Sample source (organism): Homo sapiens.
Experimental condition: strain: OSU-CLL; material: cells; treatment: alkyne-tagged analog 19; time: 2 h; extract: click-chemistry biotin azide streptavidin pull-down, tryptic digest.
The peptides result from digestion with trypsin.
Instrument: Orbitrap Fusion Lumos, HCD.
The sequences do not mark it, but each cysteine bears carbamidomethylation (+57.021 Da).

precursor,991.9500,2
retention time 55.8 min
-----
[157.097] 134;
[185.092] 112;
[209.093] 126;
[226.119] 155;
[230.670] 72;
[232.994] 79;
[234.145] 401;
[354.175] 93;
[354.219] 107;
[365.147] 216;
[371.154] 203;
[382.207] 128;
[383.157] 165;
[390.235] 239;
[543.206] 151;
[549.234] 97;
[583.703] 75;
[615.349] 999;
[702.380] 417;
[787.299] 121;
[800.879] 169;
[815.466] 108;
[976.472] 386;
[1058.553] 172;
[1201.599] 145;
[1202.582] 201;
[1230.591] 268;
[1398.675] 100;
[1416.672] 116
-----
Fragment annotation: 234.145 is y2 +SK, 390.235 is y4 +GV, 615.349 is y6 +PQ, 702.380 is y7 +S, 815.466 is y8 +L, 1058.553 is y11 +GGE, 1230.591 is y13 +GD, 1416.672 is y15 +GE, 800.879 is y17²⁺ +PS, 209.093 is b2 +(pyro)-QP, 383.157 is b4 +SS, 365.147 is b4-H2O, 549.234 is b6-H2O, 157.097 is internal GV, 185.092 is internal PS, 226.119 is internal PQ, 371.154 is internal PSGE, 382.207 is internal PQGV, 543.206 is internal PSGEGD
Suggested sequence: (pyro)-QPSSPSGEGDGGELSPQGVSK
Probability: 99%
Modified residues: cyclisation to pyroglutamate on the N-terminus | Chemical formula: C81H127N23O35 | Explained intensity: 76% | Source protein: Raftlin (RFTN1, Q14699) | Location: 236-256 | Organism: Homo sapiens